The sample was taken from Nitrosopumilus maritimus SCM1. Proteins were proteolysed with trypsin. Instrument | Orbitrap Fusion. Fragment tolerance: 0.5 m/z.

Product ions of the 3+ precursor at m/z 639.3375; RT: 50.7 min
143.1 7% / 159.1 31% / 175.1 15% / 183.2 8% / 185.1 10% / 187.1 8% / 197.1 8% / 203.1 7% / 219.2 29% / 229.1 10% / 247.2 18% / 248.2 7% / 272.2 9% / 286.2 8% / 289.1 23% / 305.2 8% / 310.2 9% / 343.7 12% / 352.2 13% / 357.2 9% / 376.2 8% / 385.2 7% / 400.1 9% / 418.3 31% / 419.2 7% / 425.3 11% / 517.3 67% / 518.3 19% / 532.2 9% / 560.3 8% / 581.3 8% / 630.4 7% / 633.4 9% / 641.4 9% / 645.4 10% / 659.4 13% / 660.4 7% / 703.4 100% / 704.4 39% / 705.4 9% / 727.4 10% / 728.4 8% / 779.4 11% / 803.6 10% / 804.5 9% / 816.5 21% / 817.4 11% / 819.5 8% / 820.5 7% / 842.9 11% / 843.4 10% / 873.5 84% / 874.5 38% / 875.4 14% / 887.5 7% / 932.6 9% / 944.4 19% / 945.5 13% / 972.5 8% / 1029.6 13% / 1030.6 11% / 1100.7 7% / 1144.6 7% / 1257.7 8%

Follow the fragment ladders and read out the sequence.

The uncharged mass of the precursor at m/z 639.3375 (3+) is 1914.991 Da.

y fragments, read from the C-terminus, starting with one water and one proton (19.018):
y1 175.1: +156.1 = R
y2 289.1: +114.0 = N
y3 418.3: +129.2 = E
y4 517.3: +99.0 = V
y5 703.4: +186.1 = W
y6 816.5: +113.1 = L/I
y7 873.5: +57.0 = G
y8 972.5: +99.0 = V
y9 1029.6: +57.1 = G
y10 1144.6: +115.0 = D
y11 1257.7: +113.1 = L/I
Intact peptide (MH+) less the final y ion: 658.3 = a stretch of undetermined residues

b ladder (N-terminus first), start = proton (1.007):
b2 247.2: +246.2 = a gap that fits D + M, or F + V, or M(+15.99) + V (order open)
b3 376.2: +129.0 = E
b5 560.3: +184.1 = a gap that fits A + L/I, or P + S (order open)
b6 659.4: +99.1 = V
b8 887.5: +228.1 = a gap that fits D + L/I, or E + V, or M + P, or N + N (order open)
b9 944.4: +56.9 = G
b? 1100.7: +156.3 = a gap that fits R, or G + V (order open)

That gives [246.2]E[184.1]VLDGVGLWVENR; these steps do not settle the rest. Mass does not tell L from I, so L stands for either.

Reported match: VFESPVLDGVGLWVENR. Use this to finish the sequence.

246.2 = VF (calculated 246.137)
184.1 = SP (calculated 184.085)
Calculated mass 1914.984 Da; observed 1914.991 Da.

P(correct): 99%
Fragment assignments: immonium W = 159.1; y1 = 175.1; a2 = 219.2; b2-H2O = 229.1; b2 = 247.2; y2-NH3 = 272.2; y2 = 289.1; y5++ = 352.2; b3 = 376.2; y3 = 418.3; y3 iso1 = 419.2; y4 = 517.3; y4 iso1 = 518.3; b5 = 560.3; p-H2O+++ = 633.4; b6-H2O = 641.4; b6 = 659.4; b6 iso1 = 660.4; y5 = 703.4; y5 iso1 = 704.4; y13++ = 727.4; y6 = 816.5; y6 iso1 = 817.4; y7 = 873.5; y7 iso1 = 874.5; b8 = 887.5; b9 = 944.4; b9 iso1 = 945.5; y8 = 972.5; y9 = 1029.6; b11 = 1100.7; y10 = 1144.6; y11 = 1257.7